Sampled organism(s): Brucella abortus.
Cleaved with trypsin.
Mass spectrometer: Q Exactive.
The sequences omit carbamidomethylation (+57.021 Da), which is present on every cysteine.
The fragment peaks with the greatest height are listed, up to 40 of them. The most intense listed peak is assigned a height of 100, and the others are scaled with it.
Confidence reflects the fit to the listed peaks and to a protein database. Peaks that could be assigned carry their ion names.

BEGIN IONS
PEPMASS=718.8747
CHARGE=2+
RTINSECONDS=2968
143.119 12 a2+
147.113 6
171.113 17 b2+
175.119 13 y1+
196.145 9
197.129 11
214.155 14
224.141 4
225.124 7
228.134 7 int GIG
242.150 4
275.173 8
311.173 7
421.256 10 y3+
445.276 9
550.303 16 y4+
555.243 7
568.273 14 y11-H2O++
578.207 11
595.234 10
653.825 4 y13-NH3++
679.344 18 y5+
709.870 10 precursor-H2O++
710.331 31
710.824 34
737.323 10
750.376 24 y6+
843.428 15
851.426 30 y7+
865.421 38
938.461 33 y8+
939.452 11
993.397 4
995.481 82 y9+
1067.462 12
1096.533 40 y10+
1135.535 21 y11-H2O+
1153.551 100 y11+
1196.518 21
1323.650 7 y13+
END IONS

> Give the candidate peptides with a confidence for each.
LGIGTGSTAEEFVR, secure, 99%

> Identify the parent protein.
Ribose-5-phosphate isomerase A (rpiA, Q57DB9), residues 25 to 38.

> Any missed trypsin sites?
No missed cleavages.